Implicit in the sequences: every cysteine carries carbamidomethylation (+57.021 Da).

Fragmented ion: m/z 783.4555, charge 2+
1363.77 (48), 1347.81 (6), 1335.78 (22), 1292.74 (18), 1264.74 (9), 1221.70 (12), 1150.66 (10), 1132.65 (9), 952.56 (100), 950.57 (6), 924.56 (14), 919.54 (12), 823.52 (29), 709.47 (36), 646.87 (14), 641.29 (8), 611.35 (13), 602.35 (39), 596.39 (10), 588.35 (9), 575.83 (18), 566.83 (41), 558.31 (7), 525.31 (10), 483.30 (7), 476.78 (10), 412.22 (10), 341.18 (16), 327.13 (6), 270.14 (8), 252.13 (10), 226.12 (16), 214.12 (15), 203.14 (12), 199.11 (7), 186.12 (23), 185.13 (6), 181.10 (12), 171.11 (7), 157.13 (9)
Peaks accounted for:
ion	m/z
y2+ +IA	203.14
b2+ +NV	214.12
b4+ +LR	483.30
b5+ +I	596.39
b6+ +I	709.47
b7+ +N	823.52
b8+ +E	952.56
b8++	476.78
b9++ +P	525.31
b10+ +T	1150.66
b10++	575.83
b11+ +A	1221.70
b11++	611.35
b12+ +A	1292.74
b12++	646.87
b13+ +A	1363.77
y2-H2O+	185.13
b10-H2O+	1132.65
b10-H2O++	566.83
b11-H2O++	602.35
a2+	186.12
a8+	924.56
a12+	1264.74
a13+	1335.78
internal-PT-CO	171.11
internal-PT-H2O	181.10
internal-PT	199.11
internal-PTA-H2O	252.13
internal-PTA	270.14
internal-PTAA	341.18
internal-PTAAA	412.22
Potential peptides: {"NVLRIINEPTAAAIA": "99%"}
Molecular formula: C69H120N20O21
Calculated monoisotopic mass: 1564.8937 Da
Explained intensity: 88%
Bonds covered: 11 of 14
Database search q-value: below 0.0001
Observed mass: 1564.896 Da

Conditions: The study identifies MHC class II peptides from Francisella tularensis presented by mouse bone marrow-derived dendritic cells infected with the LVS strain or its dsbA deletion mutant, with lipopolysaccharide-stimulated uninfected cells as controls. It also compares the proteomes of in vitro cultured LVS and LVS dsbA mutant bacteria by label-free quantitation. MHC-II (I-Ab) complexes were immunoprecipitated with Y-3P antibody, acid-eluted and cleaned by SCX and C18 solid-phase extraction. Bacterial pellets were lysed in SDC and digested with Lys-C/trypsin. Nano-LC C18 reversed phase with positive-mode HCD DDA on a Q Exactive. Digestion: none; peptides measured without protease treatment. Acquired on Q Exactive.